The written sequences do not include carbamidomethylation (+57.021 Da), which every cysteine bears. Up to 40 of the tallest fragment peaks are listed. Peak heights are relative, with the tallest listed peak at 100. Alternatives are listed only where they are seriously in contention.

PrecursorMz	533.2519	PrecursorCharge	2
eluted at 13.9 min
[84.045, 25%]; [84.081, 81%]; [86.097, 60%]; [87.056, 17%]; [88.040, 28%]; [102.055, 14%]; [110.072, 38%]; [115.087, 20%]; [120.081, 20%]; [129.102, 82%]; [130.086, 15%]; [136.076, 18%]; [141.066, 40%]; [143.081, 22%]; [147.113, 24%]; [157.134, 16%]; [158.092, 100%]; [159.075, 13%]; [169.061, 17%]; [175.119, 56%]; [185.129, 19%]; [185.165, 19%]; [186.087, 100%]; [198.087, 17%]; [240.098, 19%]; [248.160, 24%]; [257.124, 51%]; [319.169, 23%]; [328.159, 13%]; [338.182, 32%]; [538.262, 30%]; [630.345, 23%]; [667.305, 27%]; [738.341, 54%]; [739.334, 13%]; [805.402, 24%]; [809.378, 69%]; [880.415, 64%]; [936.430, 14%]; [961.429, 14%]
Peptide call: NAAAAEAEYR
Confidence: confident
PTMs: none | Formula: C44H68N14O17 | Calculated monoisotopic mass: 1064.4887 Da | Precursor mass error: +0.5 ppm | Share of listed intensity explained: 55% | Bond coverage: 7 of 9 | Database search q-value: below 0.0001 | Protein match: Tetratricopeptide repeat protein (MXAN_4561, Q1D3P4) | Stretches of unproven order: N1-A2, A7-E8
Peak assignments:
84.045,imm. E-H2O
87.056,a1
102.055,imm. E
115.087,internal AA-CO
136.076,imm. Y
143.081,internal AA
158.092,a2
169.061,b2-NH3
175.119,y1
186.087,b2
240.098,b3-NH3
257.124,b3
328.159,b4
338.182,y2
538.262,y4
667.305,y5
738.341,y6
809.378,y7
880.415,y8

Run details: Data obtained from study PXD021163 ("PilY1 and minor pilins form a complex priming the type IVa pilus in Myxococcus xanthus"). Sample: Myxococcus xanthus DK 1622. The sample: strain: DK1622 derivative. Digest: trypsin. Data were collected on Q Exactive.